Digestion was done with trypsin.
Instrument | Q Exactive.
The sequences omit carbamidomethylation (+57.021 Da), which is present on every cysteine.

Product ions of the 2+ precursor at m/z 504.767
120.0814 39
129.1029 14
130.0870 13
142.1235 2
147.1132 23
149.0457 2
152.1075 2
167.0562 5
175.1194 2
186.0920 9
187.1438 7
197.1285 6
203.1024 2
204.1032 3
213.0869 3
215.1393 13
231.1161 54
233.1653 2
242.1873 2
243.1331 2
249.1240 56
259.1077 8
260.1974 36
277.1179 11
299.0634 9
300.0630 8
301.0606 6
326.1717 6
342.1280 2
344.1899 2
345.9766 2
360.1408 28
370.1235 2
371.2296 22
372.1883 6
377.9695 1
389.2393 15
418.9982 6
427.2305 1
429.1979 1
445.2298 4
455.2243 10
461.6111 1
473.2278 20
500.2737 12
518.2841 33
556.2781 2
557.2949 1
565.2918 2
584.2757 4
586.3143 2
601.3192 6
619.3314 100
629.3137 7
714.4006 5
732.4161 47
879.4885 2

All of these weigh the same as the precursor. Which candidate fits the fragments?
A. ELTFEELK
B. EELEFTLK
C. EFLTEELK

C fits best.

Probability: 99%
Peak assignments: 120.0814 is immonium F | 129.1029 is y1-H2O | 130.0870 is y1-NH3 | 147.1132 is y1 | 187.1438 is internal LT-CO | 197.1285 is internal LT-H2O | 215.1393 is internal LT | 242.1873 is y2-H2O | 243.1331 is internal EL | 249.1240 is a2 | 259.1077 is b2-H2O | 260.1974 is y2 | 277.1179 is b2 | 342.1280 is internal TEE-H2O | 360.1408 is internal TEE | 371.2296 is y3-H2O | 372.1883 is b3-H2O | 389.2393 is y3 | 473.2278 is internal LTEE | 500.2737 is y4-H2O | 518.2841 is y4 | 601.3192 is y5-H2O | 619.3314 is y5 | 714.4006 is y6-H2O | 732.4161 is y6 | 879.4885 is y7